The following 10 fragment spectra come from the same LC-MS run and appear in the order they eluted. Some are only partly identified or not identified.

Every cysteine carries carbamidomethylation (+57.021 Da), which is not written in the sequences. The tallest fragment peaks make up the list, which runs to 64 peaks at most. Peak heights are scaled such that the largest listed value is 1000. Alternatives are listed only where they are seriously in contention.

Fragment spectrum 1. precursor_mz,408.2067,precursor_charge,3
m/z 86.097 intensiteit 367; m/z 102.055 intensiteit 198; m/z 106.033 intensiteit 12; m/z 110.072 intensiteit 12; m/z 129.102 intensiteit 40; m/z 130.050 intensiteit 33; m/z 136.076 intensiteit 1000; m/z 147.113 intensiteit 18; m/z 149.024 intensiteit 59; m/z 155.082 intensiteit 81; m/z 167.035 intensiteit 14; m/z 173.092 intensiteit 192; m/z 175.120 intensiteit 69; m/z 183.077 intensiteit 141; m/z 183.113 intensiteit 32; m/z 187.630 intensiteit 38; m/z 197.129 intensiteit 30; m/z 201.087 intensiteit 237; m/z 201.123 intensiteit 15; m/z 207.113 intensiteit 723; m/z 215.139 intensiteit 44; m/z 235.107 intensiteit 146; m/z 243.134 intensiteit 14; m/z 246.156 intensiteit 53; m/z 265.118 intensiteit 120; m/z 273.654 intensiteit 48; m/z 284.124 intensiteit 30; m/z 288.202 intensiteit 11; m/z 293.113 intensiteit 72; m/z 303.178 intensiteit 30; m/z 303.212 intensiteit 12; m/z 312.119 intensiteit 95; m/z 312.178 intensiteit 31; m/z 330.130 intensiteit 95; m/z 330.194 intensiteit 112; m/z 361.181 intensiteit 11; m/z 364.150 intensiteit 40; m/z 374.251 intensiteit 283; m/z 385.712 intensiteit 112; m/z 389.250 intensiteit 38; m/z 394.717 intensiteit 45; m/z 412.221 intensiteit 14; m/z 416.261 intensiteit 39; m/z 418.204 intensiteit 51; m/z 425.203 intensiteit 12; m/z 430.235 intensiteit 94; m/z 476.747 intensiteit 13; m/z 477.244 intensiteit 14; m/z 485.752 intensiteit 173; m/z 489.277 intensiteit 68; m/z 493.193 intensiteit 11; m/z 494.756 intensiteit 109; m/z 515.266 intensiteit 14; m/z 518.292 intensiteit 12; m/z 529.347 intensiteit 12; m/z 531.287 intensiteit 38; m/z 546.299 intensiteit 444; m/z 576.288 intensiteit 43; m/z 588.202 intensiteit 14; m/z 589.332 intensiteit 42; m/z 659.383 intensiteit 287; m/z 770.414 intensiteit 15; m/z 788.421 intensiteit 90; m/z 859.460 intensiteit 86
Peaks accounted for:
- 147.113: y1
- 303.212: y2
- 374.251: y3
- 187.630: y3++
- 489.277: y4
- 546.299: y5
- 273.654: y5++
- 659.383: y6
- 330.194: y6++
- 788.421: y7
- 394.717: y7++
- 859.460: y8
- 430.235: y8++
- 494.756: y9++
- 576.288: y10++
- 235.107: b2
- 364.150: b3
- 129.102: y1-H2O
- 770.414: y7-H2O
- 385.712: y7-H2O++
- 485.752: y9-H2O++
- 207.113: a2
- 173.092: int(EA-CO)
- 183.077: int(EA-H2O)
- 201.087: int(EA)
- 215.139: int(EL-CO)
- 243.134: int(EL)
- 265.118: int(YE-CO)
- 293.113: int(YE)
- 312.119: int(EAE-H2O)
- 330.130: int(EAE)
- 493.193: int(YEAE)
- 86.097: Imm-L/I
- 102.055: Imm-E
- 136.076: Imm-Y
Interpretation: AYEAELGDARK
Confidence: 0.99

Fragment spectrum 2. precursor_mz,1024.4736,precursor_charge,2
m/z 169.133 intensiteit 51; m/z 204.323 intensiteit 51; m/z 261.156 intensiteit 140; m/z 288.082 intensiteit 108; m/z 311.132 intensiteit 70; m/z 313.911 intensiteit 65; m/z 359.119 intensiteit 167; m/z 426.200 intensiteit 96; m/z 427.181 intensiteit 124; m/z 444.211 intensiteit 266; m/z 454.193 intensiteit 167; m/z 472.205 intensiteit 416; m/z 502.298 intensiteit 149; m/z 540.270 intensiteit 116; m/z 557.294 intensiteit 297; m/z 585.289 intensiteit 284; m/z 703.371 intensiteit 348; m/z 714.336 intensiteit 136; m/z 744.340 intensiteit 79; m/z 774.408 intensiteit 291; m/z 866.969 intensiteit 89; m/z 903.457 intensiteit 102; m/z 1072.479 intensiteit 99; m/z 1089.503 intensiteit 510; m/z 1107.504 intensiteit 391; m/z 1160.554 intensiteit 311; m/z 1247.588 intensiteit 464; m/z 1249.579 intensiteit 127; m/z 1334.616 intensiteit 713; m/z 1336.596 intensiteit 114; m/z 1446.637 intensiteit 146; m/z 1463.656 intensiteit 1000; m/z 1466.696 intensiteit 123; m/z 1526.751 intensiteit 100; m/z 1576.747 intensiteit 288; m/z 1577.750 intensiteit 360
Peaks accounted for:
- 261.156: y2
- 502.298: y4
- 703.371: y6
- 774.408: y7
- 903.457: y8
- 1089.503: y10
- 1160.554: y11
- 1247.588: y12
- 1334.616: y13
- 1463.656: y14
- 1576.747: y15
- 359.119: b4
- 472.205: b5
- 585.289: b6
- 714.336: b7
- 1072.479: y10-NH3
- 1446.637: y14-NH3
- 454.193: b5-H2O
- 444.211: a5
- 557.294: a6
- 288.082: int(GN(+0.98)D)
- 1577.750: y15 M+1
Interpretation: AGN(+0.98)DLIESSAGEEASNLQNK
Confidence: 0.99

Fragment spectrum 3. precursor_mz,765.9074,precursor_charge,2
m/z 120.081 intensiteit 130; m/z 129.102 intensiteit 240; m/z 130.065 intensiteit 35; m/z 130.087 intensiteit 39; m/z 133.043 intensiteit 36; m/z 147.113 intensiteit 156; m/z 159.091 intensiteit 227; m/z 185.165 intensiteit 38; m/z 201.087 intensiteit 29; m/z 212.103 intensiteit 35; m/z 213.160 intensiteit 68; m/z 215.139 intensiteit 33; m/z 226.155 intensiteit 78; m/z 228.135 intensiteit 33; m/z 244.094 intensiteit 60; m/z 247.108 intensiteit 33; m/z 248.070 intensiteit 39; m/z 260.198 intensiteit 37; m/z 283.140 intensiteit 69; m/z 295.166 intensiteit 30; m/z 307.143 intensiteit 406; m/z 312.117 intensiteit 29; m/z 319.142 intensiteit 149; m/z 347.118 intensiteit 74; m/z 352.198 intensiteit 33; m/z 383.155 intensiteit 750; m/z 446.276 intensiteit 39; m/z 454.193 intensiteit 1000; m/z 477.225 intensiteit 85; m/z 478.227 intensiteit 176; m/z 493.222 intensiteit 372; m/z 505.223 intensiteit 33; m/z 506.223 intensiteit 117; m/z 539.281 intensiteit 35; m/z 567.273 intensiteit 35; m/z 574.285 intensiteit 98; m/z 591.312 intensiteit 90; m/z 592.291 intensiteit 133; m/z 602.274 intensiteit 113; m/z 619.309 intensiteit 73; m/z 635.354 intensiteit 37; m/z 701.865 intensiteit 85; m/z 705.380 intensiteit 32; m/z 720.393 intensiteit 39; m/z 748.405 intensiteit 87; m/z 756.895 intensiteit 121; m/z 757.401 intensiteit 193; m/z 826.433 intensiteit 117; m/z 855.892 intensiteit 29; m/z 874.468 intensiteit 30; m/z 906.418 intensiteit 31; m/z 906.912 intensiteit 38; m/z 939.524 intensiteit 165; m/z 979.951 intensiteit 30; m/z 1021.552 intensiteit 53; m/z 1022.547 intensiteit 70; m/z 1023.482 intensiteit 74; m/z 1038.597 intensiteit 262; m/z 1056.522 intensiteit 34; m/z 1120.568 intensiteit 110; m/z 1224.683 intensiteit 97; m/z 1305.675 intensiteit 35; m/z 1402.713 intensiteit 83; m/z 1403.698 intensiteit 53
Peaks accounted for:
- 147.113: y1
- 307.143: y2
- 493.222: y3
- 592.291: y4
- 705.380: y5
- 1120.568: y9
- 1305.675: y11
- 1402.713: y12
- 701.865: y12++
- 226.155: b2
- 826.433: b8
- 939.524: b9
- 1038.597: b10
- 1224.683: b11
- 129.102: y1-H2O
- 130.087: y1-NH3
- 1021.552: b10-NH3
- 756.895: prec-H2O++
- 757.401: prec-NH3++
- 283.140: int(PNA)
- 133.043: Imm-C(cam)
- 159.091: Imm-W
Interpretation: KPNASQSLLVWCK
Confidence: 0.99

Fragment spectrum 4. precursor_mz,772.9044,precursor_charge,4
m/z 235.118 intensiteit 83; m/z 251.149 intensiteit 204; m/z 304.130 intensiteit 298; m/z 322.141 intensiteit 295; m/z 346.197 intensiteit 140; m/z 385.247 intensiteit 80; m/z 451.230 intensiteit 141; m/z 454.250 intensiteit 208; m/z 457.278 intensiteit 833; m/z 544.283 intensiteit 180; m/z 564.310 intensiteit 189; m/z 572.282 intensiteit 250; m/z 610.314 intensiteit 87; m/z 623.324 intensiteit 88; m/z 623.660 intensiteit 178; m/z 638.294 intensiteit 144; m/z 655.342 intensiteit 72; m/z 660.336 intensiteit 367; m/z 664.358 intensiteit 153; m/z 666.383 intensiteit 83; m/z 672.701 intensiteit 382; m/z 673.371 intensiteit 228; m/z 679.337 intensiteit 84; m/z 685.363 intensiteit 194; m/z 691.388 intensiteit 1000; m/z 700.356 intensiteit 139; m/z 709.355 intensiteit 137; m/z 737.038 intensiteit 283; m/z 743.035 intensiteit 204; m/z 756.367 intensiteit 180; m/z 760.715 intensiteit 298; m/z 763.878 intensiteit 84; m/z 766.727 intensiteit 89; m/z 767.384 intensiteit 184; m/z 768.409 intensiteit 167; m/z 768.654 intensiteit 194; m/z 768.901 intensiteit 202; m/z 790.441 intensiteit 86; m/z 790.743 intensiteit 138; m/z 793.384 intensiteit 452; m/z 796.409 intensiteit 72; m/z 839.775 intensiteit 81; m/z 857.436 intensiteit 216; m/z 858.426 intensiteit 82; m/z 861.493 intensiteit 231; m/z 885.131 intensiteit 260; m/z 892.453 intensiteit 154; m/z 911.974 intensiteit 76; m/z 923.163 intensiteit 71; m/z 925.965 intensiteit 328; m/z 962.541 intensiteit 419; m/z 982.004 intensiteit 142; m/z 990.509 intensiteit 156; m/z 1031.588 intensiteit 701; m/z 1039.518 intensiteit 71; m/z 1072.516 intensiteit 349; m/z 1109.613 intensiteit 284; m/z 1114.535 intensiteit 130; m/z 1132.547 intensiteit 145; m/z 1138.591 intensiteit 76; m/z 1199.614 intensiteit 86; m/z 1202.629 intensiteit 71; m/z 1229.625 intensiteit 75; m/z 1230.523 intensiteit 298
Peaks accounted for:
- 457.278: y4
- 691.388: y6
- 346.197: y6++
- 861.493: y8
- 962.541: y9
- 1109.613: y10
- 672.701: y17+++
- 885.131: y23+++
- 322.141: b3
- 572.282: b5
- 685.363: b6
- 1072.516: b10
- 857.436: b15++
- 925.965: b16++
- 660.336: b17+++
- 709.355: b18+++
- 743.035: b19+++
- 766.727: b20+++
- 304.130: b3-H2O
- 796.409: b7-NH3
- 544.283: a5
- 768.409: prec-NH3++++
- 235.118: int(PH)
- 251.149: int(IH)
- 768.654: prec-NH3++++ M+1
- 768.901: prec-NH3++++ M+2
Interpretation: ASYIHLQGSDLRPQFHQFTAVPHPNVK as its M+1 isotope
Confidence: 0.90

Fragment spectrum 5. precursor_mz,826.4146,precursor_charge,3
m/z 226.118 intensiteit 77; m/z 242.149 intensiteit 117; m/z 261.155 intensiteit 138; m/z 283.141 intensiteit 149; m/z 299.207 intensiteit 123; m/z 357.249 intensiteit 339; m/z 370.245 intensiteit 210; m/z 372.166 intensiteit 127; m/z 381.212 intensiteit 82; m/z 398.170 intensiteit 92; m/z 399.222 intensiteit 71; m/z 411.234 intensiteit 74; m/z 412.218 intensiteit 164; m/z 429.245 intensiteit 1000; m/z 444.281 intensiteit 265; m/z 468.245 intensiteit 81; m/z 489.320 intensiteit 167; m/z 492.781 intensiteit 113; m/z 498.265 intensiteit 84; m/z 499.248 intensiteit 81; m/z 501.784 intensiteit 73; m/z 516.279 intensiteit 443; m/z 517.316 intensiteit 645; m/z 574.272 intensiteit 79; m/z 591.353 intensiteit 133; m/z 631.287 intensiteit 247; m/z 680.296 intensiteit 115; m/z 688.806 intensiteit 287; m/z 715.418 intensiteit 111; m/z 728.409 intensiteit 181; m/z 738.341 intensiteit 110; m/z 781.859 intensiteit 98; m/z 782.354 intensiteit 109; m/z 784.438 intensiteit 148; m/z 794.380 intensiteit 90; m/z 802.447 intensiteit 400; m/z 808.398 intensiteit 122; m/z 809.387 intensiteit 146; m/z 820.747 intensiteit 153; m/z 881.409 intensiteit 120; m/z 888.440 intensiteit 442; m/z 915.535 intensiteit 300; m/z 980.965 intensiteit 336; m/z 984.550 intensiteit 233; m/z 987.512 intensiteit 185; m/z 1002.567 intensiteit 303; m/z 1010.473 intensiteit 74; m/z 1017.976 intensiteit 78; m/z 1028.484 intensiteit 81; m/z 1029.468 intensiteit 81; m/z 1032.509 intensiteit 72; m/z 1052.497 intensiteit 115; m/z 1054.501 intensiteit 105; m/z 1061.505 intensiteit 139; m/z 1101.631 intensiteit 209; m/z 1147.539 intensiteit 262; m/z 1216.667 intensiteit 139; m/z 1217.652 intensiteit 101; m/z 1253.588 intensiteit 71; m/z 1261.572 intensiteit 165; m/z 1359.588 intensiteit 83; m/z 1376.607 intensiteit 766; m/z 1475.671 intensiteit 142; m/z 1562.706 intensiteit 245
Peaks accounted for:
- 357.249: y3
- 444.281: y4
- 591.353: y5
- 728.409: y6
- 888.440: y7
- 987.512: y8
- 1147.539: y9
- 574.272: y9++
- 1261.572: y10
- 1376.607: y11
- 688.806: y11++
- 1475.671: y12
- 738.341: y12++
- 1562.706: y13
- 781.859: y13++
- 980.965: y17++
- 1054.501: y18++
- 299.207: b3
- 370.245: b4
- 517.316: b5
- 715.418: b7
- 802.447: b8
- 915.535: b9
- 1002.567: b10
- 501.784: b10++
- 1101.631: b11
- 1216.667: b12
- 1359.588: y11-NH3
- 680.296: y11-NH3++
- 784.438: b8-H2O
- 984.550: b10-H2O
- 492.781: b10-H2O++
- 489.320: a5
- 820.747: prec-NH3+++
- 242.149: int(GIA)
- 372.166: int(HFS)
- 399.222: int(PTSI)
- 782.354: y13++ M+1
Interpretation: KGIAFPTSISVN(+0.98)NCVCHFSPLK
Confidence: 0.98

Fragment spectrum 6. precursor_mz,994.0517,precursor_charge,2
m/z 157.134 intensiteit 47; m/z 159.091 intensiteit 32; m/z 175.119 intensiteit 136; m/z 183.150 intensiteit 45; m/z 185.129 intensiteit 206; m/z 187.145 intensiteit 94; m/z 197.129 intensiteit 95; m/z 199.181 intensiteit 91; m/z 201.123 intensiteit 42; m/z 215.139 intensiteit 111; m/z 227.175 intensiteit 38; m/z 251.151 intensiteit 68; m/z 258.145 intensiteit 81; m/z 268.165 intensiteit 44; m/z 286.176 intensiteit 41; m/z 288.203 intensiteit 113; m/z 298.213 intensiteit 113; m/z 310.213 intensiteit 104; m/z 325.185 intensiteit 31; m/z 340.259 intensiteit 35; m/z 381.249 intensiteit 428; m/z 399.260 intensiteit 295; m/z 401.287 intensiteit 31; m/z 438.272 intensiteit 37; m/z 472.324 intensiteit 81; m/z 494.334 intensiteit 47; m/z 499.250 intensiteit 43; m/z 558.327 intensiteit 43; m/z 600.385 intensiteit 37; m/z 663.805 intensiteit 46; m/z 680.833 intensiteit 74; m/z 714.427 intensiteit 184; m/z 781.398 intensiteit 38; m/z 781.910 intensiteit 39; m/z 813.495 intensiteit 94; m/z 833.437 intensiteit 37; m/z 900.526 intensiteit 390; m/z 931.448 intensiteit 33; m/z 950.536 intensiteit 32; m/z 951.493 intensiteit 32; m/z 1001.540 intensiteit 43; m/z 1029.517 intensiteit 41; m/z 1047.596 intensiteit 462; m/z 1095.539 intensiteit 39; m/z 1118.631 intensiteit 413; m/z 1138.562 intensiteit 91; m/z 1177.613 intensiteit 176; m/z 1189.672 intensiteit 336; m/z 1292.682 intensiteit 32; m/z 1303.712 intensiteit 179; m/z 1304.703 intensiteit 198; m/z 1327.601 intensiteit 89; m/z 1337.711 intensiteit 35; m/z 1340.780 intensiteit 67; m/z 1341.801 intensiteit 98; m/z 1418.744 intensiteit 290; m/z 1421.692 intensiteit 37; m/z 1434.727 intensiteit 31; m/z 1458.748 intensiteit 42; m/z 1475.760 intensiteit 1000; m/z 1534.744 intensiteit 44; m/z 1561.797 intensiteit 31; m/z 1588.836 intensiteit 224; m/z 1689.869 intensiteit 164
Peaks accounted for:
- 175.119: y1
- 288.203: y2
- 401.287: y3
- 472.324: y4
- 600.385: y5
- 714.427: y6
- 813.495: y7
- 900.526: y8
- 1047.596: y9
- 1118.631: y10
- 1189.672: y11
- 1303.712: y12
- 1418.744: y13
- 1475.760: y14
- 1588.836: y15
- 185.129: b2
- 298.213: b3
- 399.260: b4
- 381.249: b4-H2O
- 494.334: b5-H2O
- 157.134: a2
- 187.145: int(IT-CO)
- 197.129: int(IT-H2O)
- 199.181: int(LI-CO)
- 215.139: int(IT)
- 227.175: int(LI)
Interpretation: ALITLGN(+0.98)NAAFSVNQAIIR
Confidence: 0.55
Alternative assignments: ALITLGNN(+0.98)AAFSVNQAIIR (prob. 0.40)

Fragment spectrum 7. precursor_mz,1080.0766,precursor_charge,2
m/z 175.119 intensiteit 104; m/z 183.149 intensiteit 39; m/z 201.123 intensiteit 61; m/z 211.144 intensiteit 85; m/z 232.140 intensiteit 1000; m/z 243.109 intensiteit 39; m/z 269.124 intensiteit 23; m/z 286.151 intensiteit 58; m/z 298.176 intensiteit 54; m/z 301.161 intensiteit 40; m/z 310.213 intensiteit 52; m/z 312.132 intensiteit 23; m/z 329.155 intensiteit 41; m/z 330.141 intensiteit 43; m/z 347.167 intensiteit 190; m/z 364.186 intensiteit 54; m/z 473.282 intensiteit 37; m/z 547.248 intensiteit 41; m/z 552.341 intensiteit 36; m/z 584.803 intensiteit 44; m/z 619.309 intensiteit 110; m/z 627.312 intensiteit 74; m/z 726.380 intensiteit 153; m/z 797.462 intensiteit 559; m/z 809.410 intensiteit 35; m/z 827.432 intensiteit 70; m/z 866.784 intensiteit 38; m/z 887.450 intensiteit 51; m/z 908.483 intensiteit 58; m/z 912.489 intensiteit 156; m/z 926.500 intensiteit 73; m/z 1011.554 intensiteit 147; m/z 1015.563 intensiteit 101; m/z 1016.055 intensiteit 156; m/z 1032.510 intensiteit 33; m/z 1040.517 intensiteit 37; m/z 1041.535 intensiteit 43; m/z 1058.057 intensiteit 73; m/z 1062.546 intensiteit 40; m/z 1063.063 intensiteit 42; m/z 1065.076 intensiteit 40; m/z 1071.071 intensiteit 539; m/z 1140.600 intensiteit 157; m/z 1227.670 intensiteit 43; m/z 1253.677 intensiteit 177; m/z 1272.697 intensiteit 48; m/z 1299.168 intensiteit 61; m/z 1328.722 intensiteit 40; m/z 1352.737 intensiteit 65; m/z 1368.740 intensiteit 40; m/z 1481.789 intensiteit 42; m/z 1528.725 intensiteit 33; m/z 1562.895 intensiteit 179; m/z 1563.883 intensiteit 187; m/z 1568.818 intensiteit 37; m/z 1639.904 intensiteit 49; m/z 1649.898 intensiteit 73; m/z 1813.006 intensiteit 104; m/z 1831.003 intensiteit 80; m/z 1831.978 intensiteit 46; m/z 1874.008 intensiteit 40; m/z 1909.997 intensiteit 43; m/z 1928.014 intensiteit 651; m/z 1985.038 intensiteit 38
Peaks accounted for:
- 175.119: y1
- 232.140: y2
- 347.167: y3
- 547.248: y5
- 887.450: y8
- 1227.670: y11
- 1328.722: y12
- 1639.904: y15
- 1874.008: y17
- 1015.563: y18++
- 286.151: b2
- 1272.697: b11
- 1813.006: b16
- 1928.014: b17
- 1985.038: b18
- 329.155: y3-H2O
- 330.141: y3-NH3
- 269.124: b2-NH3
- 1368.740: b12-H2O
- 1909.997: b17-H2O
- 1071.071: prec-H2O++
- 183.149: int(PL-CO)
- 211.144: int(PL)
- 298.176: int(SPL)
Interpretation: ERFSPLTTNLINLLAEN(+0.98)GR
Confidence: 0.99

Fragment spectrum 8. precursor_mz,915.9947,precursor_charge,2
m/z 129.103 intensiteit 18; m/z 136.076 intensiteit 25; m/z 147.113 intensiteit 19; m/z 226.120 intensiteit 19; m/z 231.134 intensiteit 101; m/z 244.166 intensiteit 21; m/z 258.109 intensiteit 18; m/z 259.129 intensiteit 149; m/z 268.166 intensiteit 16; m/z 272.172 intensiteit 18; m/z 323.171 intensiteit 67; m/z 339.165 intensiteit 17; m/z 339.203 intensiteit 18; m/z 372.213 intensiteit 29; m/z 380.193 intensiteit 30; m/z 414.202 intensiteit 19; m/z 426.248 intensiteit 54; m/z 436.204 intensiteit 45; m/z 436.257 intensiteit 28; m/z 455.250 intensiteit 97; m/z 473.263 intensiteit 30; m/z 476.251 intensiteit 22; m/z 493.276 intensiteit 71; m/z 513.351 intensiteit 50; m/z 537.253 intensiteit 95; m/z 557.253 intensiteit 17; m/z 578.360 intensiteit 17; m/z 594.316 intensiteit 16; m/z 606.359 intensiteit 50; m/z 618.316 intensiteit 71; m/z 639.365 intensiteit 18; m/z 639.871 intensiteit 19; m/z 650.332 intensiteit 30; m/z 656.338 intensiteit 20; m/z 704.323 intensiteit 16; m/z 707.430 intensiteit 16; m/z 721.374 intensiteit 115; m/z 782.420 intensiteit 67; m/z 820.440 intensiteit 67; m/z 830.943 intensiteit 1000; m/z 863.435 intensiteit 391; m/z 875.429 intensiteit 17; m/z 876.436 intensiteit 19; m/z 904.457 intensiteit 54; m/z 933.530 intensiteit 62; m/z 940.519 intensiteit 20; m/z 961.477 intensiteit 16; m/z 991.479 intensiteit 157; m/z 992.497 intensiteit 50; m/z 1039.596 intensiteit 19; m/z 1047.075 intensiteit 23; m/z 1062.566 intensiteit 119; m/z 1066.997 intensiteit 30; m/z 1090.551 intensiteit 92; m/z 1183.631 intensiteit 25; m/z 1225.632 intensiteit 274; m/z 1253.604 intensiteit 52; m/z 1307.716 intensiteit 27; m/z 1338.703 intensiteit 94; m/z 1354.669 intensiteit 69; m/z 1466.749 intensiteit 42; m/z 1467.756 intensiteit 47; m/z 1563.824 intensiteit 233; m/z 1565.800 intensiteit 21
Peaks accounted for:
- 147.113: y1
- 436.204: y4
- 537.253: y5
- 650.332: y6
- 721.374: y7
- 820.440: y8
- 933.530: y9
- 1062.566: y10
- 1225.632: y11
- 1338.703: y12
- 1563.824: y14
- 782.420: y14++
- 830.943: y15++
- 268.166: b3
- 493.276: b5
- 606.359: b6
- 129.103: y1-H2O
- 476.251: b5-NH3
- 226.120: int(PQ)
- 323.171: int(PPQ)
- 339.203: int(PQI)
- 380.193: int(GPPQ)
- 436.257: int(PPQI)
- 136.076: Imm-Y
Interpretation: LGPPQIYELVALTSSDK
Confidence: 0.99

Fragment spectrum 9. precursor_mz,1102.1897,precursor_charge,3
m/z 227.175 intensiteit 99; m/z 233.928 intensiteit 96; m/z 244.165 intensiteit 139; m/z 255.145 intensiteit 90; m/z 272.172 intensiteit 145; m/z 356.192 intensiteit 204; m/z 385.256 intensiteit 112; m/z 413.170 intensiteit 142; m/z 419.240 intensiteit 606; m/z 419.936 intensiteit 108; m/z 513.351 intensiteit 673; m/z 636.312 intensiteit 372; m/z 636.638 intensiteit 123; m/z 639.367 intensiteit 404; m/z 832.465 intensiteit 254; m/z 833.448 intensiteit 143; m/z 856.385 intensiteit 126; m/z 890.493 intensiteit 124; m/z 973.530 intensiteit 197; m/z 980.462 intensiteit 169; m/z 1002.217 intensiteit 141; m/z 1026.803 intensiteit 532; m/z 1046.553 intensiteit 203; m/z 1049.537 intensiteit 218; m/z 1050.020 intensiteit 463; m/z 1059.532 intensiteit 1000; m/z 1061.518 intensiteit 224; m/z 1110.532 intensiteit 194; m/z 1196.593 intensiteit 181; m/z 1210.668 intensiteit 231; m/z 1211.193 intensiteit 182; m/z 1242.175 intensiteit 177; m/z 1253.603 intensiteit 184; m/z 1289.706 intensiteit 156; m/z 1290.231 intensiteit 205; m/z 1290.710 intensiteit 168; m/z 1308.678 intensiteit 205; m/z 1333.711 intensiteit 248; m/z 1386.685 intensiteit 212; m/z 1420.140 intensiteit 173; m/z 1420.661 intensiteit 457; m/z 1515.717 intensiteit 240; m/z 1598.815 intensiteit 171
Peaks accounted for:
- 272.172: y2
- 419.240: y3
- 1059.532: y8
- 1196.593: y9
- 1253.603: y10
- 1420.661: y25++
- 1026.803: y27+++
- 227.175: b2
- 255.145: y2-NH3
- 1308.678: b13-NH3
Interpretation: LITHGLGGEGYLNFMGN(+0.98)EFGHPEWLDFPR
Confidence: 0.50
Alternative assignments: LITHGLGGEGYLN(+0.98)FMGNEFGHPEWLDFPR (prob. 0.35)

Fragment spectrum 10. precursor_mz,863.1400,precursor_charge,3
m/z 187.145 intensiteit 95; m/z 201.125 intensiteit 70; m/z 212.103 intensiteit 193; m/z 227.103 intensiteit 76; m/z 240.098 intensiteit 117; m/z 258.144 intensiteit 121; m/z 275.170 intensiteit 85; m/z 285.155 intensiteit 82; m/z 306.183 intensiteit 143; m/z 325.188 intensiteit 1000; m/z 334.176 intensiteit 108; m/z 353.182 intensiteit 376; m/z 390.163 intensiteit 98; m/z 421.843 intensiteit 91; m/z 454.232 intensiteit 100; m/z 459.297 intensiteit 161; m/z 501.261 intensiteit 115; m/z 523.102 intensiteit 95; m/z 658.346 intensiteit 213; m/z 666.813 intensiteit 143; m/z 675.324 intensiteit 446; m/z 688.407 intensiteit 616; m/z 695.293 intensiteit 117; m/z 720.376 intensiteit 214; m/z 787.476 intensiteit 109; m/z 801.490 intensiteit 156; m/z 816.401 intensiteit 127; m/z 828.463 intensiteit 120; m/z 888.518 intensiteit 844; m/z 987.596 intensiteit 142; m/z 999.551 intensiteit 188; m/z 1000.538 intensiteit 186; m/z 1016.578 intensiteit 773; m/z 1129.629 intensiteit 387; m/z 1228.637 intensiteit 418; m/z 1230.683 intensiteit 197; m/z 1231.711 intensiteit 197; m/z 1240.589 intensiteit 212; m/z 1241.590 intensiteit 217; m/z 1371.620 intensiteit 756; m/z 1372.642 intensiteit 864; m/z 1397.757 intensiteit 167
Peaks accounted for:
- 275.170: y2
- 459.297: y4
- 688.407: y6
- 801.490: y7
- 888.518: y8
- 1016.578: y9
- 1230.683: y11
- 658.346: b6
- 816.401: b8
- 1228.637: b12
- 1000.538: b19++
- 258.144: y2-NH3
- 999.551: y9-NH3
- 285.155: b5-H2O++
- 720.376: b14-H2O++
- 201.125: int(SI)
Interpretation: TKEEVAGTLEAVQTIQSITQALQK as its M+1 isotope
Confidence: 0.90

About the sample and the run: Organism: Homo sapiens. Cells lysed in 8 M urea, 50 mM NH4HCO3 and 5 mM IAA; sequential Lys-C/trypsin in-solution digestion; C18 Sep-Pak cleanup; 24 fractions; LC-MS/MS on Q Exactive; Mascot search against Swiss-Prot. The sample: run type: fraction series; strain: MHCC97H; material: cells; health: hepatocellular carcinoma; method: Q Exactive, data-dependent LC-MS/MS; fraction: fraction 16. MS2 fragmentation method: HCD.